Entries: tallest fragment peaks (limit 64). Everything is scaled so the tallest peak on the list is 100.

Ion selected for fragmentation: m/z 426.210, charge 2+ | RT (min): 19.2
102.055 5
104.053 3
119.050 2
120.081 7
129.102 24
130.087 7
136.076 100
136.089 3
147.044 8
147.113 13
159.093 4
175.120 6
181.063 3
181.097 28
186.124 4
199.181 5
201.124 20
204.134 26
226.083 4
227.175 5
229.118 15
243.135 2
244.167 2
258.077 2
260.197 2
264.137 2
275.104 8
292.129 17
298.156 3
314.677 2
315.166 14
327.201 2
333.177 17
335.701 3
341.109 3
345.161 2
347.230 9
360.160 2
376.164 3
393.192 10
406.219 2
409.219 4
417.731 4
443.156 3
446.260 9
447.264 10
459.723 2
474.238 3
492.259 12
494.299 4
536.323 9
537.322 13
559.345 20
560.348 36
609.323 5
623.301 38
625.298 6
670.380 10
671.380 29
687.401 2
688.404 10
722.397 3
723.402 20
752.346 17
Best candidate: VEMVSMR
Confidence: 98%
Also possible: none in contention
PTMs: none
Molecular formula: C34H62N10O11S2
Theoretical neutral mass: 850.4041 Da
Bond coverage: 5 of 6
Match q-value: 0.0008
Measured neutral mass: 850.405 Da
Specificity: one end was not made by the enzyme
Ion assignments: {"imm E": 102.055, "imm M": 104.053, "y1": 175.120, "a2": 201.124, "b2": 229.118, "b3": 360.160, "y3-NH3": 376.164, "y3": 393.192, "y4": 492.259, "y5": 623.301, "y6": 752.346}

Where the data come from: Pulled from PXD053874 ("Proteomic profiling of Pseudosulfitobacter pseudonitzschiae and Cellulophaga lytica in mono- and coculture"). The study's record names Cellulophaga lytica and Pseudosulfitobacter pseudonitzschiae. Protease for the digest: trypsin. Measured on Orbitrap Exploris 480 (HCD).